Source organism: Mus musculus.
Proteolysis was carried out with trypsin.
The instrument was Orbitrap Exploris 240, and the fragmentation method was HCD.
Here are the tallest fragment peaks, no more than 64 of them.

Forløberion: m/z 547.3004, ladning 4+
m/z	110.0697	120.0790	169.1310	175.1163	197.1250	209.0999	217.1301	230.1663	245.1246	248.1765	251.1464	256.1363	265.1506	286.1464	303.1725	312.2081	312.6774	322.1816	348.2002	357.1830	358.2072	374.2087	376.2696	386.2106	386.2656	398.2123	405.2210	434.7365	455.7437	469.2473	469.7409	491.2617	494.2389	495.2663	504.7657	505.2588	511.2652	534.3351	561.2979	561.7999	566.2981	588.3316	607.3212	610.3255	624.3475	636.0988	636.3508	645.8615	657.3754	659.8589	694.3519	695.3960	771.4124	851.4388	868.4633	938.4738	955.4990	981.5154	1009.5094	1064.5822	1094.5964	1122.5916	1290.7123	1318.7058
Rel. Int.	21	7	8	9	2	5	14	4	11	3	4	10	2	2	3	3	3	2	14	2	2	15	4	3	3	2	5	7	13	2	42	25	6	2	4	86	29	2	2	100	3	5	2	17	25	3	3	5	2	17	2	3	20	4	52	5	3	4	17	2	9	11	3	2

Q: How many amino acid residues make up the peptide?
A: The peptide has 17 residues.

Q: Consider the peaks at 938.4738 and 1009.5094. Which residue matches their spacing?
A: The match is alanine (A): gap 71.0356, residue mass 71.0371.

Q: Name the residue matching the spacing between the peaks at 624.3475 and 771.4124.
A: The two peaks differ by 147.0649; this matches phenylalanine (F), residue mass 147.0684.

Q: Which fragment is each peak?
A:
175.1163  y1 +R
303.1725  y2 +Q
374.2087  y3 +A
511.2652  y4 +H
256.1363  y4++
624.3475  y5 +L
312.6774  y5++
771.4124  y6 +F
386.2106  y6++
868.4633  y7 +P
434.7365  y7++
1064.5822  y9 +PV
386.2656  b1 +[+229.1629]-R
695.3960  b4 +PPD
348.2002  b4++
405.2210  b5++ +N
938.4738  b6 +E
469.7409  b6++
1009.5094  b7 +A
505.2588  b7++
1122.5916  b8 +L
561.7999  b8++
610.3255  b9++ +P
1318.7058  b10 +V
659.8589  b10++
286.1464  y2-NH3
357.1830  y3-NH3
494.2389  y4-NH3
607.3212  y5-NH3
851.4388  y7-NH3
981.5154  a7
1094.5964  a8
1290.7123  a10
169.1310  int PV-CO
197.1250  int PV
209.0999  int HA
217.1301  int PF-CO
245.1246  int PF
251.1464  int LH
322.1816  int LHA
358.2072  int PFL
398.2123  int FLH
469.2473  int FLHA
495.2663  int PFLH
566.2981  int PFLHA
694.3519  int PFLHAQ
110.0697  H immonium
120.0790  F immonium
230.1663  cleaved tag

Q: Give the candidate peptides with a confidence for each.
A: [+229.1629]-RPPDNEALPVPFLHAQR
Estimated confidence: very high

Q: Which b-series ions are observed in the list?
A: b1, b4, b5, b6, b7, b8, b9 and b10.